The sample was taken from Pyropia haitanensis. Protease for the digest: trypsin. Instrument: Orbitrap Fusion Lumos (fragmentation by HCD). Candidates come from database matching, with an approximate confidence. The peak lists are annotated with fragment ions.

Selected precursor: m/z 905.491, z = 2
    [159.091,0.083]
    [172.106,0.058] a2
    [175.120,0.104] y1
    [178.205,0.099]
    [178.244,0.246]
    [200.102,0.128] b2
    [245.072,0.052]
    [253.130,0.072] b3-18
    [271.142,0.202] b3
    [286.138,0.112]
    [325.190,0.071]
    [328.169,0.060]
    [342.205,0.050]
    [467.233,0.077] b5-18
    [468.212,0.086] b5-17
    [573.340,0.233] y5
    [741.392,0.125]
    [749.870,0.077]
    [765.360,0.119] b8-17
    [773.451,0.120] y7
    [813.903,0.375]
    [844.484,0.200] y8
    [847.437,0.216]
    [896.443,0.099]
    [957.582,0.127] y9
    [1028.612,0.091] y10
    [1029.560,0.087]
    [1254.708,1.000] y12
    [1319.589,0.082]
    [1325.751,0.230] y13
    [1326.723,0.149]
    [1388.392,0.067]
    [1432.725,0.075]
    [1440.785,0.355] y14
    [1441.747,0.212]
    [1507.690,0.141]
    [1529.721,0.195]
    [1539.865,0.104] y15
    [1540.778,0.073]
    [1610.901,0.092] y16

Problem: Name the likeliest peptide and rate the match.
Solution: QAAVDAPEALASIPSLTR
Chance of being right: 0.99
Close rivals: nothing close